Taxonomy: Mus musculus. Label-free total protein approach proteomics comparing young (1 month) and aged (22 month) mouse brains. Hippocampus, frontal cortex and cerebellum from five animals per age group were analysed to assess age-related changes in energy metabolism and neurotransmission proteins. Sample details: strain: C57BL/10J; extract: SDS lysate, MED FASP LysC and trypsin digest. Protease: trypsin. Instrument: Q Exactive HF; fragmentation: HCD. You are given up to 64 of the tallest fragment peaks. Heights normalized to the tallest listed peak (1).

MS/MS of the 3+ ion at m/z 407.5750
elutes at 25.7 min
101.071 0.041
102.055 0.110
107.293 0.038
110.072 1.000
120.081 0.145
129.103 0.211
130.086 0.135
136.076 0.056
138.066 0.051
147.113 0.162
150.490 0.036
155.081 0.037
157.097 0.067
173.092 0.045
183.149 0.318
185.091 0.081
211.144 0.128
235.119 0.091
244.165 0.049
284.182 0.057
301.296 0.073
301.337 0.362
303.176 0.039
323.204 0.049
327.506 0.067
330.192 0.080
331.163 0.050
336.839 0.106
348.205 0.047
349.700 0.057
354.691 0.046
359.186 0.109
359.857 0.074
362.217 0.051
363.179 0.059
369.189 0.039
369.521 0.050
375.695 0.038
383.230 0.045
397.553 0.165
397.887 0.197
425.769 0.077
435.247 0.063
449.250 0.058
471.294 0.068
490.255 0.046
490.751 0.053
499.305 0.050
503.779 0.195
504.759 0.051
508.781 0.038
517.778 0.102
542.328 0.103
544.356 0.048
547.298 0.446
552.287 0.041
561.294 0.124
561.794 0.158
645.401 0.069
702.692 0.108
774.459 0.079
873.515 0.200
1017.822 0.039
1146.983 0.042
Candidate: HPIVETLRQK, 99%
PTMs: none; Chemical formula: C54H93N17O15; Calculated mass: 1219.7037 Da; Precursor mass error: -0.4 ppm; Protein's organism: Mus musculus; Termini: one end was not made by the enzyme; Order not shown by the fragments: V4-E5, L7-Q9
Peaks accounted for: Imm-Q = 101.071 | Imm-E = 102.055 | Imm-H = 110.072 | y1-H2O = 129.103 | y1-NH3 = 130.086 | y1 = 147.113 | b2 = 235.119 | y5++ = 323.204 | b3-H2O = 330.192 | b3 = 348.205 | y9++ = 542.328 | y4 = 544.356 | y5 = 645.401 | y7 = 873.515